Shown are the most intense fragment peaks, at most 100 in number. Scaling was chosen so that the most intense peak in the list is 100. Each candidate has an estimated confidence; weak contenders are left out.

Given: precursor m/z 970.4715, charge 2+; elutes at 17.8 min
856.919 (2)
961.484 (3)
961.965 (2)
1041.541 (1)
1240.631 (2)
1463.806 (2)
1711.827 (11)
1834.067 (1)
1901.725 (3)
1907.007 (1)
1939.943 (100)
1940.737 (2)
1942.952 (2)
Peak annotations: 1041.541 -> y9, 1240.631 -> y12 +AGA, 1711.827 -> y17, 961.484 -> prec-H2O²⁺, 961.965 -> prec-NH3²⁺, 1939.943 -> prec
Match: EVPASSEAGASDVLVEHSR [0.60]
Neutral mass: 1938.928 Da

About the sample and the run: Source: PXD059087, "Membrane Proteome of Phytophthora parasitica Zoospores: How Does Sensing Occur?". This sample is of Phytophthora nicotianae origin. Protein cleavage by trypsin. Mass spectrometer used: timsTOF Pro.